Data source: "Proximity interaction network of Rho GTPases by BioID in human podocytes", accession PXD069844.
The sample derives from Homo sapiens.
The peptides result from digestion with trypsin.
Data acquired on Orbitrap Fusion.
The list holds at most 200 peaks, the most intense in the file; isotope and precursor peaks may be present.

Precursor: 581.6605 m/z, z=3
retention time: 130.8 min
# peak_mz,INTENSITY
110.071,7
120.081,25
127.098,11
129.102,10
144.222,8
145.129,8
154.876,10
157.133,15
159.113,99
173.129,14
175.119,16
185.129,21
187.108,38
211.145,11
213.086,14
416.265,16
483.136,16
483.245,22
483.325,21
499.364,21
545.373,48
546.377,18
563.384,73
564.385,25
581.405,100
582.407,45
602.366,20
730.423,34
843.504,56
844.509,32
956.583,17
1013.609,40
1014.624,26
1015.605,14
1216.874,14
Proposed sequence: SVLAETEGILQK[Carboxymethyl]LQR (75%)
Peaks accounted for:
* 157.13 = int(LA-CO)
* 159.11 = a2
* 175.12 = y1
* 185.13 = int(LA)
* 187.11 = b2
* 416.27 = y3
* 602.37 = y4
* 730.42 = y5
* 843.50 = y6
* 844.51 = y6 iso1
* 956.58 = y7
* 1013.61 = y8